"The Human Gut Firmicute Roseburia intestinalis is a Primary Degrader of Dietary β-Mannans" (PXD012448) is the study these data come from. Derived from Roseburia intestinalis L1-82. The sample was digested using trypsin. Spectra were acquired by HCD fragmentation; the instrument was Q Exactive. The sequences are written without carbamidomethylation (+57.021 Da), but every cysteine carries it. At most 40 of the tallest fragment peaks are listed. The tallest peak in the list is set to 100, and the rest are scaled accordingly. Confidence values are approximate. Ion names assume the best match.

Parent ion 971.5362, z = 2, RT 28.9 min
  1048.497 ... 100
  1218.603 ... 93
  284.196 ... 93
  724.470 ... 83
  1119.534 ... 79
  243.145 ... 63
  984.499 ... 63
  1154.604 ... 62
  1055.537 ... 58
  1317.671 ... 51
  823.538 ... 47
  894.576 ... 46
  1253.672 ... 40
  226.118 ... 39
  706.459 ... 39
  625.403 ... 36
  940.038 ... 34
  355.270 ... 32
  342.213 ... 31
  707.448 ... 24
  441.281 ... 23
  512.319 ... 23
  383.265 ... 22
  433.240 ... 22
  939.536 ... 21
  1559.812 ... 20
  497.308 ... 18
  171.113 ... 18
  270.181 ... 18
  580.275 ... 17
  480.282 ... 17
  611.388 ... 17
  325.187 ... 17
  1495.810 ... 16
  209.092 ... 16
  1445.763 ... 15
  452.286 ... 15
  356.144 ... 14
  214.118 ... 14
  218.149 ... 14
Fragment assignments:
b2	171.113
VN internal	214.118
y2	218.149
NK internal	243.145
GLV internal	270.181
b3	284.196
VNK internal	342.213
a4	355.270
PEE internal	356.144
b4	383.265
y4	433.240
VNKV internal	441.281
b5-NH3	480.282
b5	497.308
y5	580.275
b6	625.403
b7-H2O	706.459
b7-NH3	707.448
b7	724.470
b8	823.538
b9	894.576
p-CH4SO++	939.536
p-CH4SO++ M+1	940.038
y9-CH4SO	984.499
y9	1048.497
y10-CH4SO	1055.537
y10	1119.534
y11-CH4SO	1154.604
y11	1218.603
y12-CH4SO	1253.672
y12	1317.671
y13	1445.763
y14-CH4SO	1495.810
y14	1559.812
First choice: IGLVNKVVAPEELM[Oxidation]NTAK - near certain
PTMs: oxidation on M14
Elemental formula: C85H148N22O27S
Precursor mass error: -1.4 ppm
Share of listed intensity explained: 91%
Bond coverage: 11 of 17
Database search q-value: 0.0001
Protein match: short-chain-enoyl-CoA hydratase (crt, C7G753)
Residues: 183-200
Measured neutral mass: 1941.058 Da